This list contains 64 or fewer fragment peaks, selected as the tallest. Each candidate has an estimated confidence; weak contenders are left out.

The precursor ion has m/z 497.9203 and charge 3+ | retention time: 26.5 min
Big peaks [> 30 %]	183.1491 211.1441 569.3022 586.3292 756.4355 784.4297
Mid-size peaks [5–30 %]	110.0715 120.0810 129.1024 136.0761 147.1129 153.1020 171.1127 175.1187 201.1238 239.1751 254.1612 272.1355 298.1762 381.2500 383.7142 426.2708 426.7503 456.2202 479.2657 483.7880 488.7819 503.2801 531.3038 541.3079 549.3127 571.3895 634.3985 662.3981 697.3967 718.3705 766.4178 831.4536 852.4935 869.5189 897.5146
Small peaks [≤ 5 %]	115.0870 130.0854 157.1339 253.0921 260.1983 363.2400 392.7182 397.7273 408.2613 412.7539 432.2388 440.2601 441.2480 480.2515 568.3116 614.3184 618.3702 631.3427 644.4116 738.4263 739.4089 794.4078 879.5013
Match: LLHDYQELM[Oxidation]SVK
Probability: 90%
Modifications: oxidation on M9
Mass error: -3.2 ppm
Matched intensity: 6%
Bond coverage: 3 of 11
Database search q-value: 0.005
Protein match: Keratin, type II cytoskeletal 78 (KRT78, A6QNX5)
Explained peaks:
- 147.1129: y1+
- 480.2515: y4+
- 479.2657: b4+
- 129.1024: y1-H2O+
- 130.0854: y1-NH3+
- 110.0715: immonium H
- 136.0761: immonium Y

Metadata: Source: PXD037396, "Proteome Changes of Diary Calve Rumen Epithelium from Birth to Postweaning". Sample species: Bos taurus. Sample details: strain: Holstein; material: rumen epithelium. Proteolysis was carried out with trypsin. MS2 spectra: HCD, acquired on Q Exactive HF.